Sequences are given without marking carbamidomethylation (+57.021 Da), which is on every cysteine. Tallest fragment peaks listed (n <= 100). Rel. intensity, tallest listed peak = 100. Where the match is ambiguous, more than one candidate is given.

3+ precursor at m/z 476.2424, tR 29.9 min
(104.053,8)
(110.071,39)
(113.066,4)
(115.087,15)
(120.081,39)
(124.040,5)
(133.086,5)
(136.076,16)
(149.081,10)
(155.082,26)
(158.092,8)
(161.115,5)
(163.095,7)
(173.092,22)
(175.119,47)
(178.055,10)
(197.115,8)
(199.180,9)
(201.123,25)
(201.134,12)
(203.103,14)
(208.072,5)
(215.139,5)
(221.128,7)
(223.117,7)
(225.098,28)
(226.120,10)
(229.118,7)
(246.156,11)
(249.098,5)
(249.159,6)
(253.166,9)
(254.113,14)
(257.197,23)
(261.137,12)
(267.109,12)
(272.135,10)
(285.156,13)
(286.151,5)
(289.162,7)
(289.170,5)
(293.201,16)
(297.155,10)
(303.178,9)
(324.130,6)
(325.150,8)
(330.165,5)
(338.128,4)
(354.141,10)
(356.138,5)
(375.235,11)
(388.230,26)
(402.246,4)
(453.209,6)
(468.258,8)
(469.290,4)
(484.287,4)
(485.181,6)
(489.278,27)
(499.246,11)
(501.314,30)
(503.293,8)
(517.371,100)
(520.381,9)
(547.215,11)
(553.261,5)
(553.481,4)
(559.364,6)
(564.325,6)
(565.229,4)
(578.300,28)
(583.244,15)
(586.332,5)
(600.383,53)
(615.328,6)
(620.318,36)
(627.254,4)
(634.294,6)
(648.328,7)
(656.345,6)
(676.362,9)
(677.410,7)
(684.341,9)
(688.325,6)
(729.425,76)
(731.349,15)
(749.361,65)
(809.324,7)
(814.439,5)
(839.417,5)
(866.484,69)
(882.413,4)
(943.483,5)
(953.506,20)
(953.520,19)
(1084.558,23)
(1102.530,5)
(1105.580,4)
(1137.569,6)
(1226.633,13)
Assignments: y1 +R 175.12, y2 +N 289.16, y3 +V 388.23, y4 +I 501.31, y5 +V 600.38, y6 +E 729.43, y7 +H 866.48, y8 +S 953.52, y9 +M 1084.56, y10++ +A 578.30, y11 +A 1226.63, y1-NH3 158.09, y2-NH3 272.14, y4-NH3 484.29, y8-H2O++ 468.26, b3-H2O 254.11, b4-H2O 325.15, b8-H2O 809.32, a2 173.09, MSH-H2O internal 338.13, SHE internal 354.14, MSH internal 356.14, SHEV internal 453.21, MSHE internal 485.18, immonium M 104.05, immonium H 110.07
Proposed sequence: EAAAMSHEVIVNR
Estimated probability: 99%
Modified residues: none; Elemental formula: C59H99N19O20S; Monoisotopic mass: 1425.7034 Da; Precursor error: +1.3 ppm; Explained intensity: 38%; Order not fixed by the main ion series: E1-A2
Probable second peptide in the scan: SLEMSVQR (2+), giving b2 201.12, y2 303.18, b3 330.17, y3 402.25, y4 489.28, y5 620.32, y6 749.36

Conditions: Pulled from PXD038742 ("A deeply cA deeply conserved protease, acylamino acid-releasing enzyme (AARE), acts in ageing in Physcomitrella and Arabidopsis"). The study examines the role of acylamino acid-releasing enzymes (AARE), proteases acting on oxidized proteins, in plant ageing in the moss Physcomitrella and in Arabidopsis. Proteomics here covers immunoprecipitations of Citrine-tagged PpAARE isoforms from Physcomitrella protonema to identify the tagged protein and its interaction partners, including other AARE isoforms. Protonema extracts; anti-GFP (GFP-Trap) immunoprecipitation of Citrine-tagged AARE; SDS-PAGE band excision or on-bead trypsin digestion, C18 StageTips; nanoLC-MS/MS on Orbitrap Q Exactive Plus; Mascot and MaxQuant label-free quantification. Sample details: organism: Physcomitrella patens. Digestion enzyme: trypsin.